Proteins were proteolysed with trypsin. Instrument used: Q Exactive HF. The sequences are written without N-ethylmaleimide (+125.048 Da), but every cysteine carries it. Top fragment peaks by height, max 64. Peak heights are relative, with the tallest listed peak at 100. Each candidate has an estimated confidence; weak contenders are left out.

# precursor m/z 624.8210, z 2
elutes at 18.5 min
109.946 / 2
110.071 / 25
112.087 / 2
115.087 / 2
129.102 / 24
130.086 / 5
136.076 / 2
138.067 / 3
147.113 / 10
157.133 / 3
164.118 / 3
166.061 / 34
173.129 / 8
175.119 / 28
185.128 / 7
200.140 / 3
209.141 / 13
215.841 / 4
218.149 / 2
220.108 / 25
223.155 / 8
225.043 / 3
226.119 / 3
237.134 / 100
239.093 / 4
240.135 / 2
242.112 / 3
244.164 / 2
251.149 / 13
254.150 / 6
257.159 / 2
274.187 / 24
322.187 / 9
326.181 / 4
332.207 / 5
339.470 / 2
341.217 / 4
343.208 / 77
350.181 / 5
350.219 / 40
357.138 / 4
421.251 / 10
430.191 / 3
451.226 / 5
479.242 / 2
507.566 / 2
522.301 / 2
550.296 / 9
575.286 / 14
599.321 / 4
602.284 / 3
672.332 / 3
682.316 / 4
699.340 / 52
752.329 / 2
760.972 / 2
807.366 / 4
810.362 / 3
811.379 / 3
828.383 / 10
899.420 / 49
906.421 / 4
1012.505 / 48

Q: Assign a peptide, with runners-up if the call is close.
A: VHLAEPSGDPAR [99%]

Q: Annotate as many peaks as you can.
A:
175.119 y1
343.208 y3
602.284 y6
699.340 y7
828.383 y8
899.420 y9
1012.505 y10
575.286 y11^2+
237.134 b2
350.219 b3
421.251 b4
550.296 b5
906.421 b9
326.181 y3-NH3
682.316 y7-NH3
810.362 y8-H2O
332.207 b3-H2O
209.141 a2
522.301 a5
157.133 int. LA-CO
185.128 int. LA
223.155 int. HL-CO
242.112 int. PSG
251.149 int. HL
322.187 int. HLA
357.138 int. PSGD
451.226 int. HLAE
110.071 H immonium
112.087 R-NH3 immonium

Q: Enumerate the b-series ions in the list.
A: b2, b3, b4, b5 and b9.

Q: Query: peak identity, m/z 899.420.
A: m/z 899.420 = y9; the last 9 residues (AEPSGDPAR), charge 1+.

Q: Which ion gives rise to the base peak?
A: The peak at m/z 237.134 is b2: the first 2 residues (VH), charge 1+.

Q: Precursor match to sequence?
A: Theory gives m/z 624.8202; the error is then +1.3 ppm.